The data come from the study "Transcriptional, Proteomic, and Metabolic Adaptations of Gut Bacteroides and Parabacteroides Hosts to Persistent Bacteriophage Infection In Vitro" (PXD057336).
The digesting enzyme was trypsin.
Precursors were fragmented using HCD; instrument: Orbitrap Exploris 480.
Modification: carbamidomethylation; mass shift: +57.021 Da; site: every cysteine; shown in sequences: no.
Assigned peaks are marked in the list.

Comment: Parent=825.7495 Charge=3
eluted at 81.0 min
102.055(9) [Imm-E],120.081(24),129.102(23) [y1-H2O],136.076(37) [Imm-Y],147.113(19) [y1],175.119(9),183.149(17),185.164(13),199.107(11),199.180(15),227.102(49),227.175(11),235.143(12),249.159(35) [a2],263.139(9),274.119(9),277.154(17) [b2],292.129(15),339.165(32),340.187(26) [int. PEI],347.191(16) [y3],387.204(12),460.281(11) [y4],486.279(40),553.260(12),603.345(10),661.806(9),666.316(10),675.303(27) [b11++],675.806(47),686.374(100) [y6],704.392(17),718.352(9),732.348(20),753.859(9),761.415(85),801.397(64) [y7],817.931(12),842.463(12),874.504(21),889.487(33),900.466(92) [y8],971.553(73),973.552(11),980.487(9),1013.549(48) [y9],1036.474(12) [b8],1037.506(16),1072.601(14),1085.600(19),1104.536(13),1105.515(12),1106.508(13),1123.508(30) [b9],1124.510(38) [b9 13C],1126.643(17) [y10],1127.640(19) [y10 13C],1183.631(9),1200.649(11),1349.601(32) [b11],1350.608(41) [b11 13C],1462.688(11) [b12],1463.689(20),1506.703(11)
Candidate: LYNCLKDESPEIIVDPEIAEK
Estimated confidence: 0.99
Chemical formula: C109H175N25O38S
Theoretical neutral mass: 2474.2251 Da
Intensity explained: 47%
Cleavages seen: 11 of 20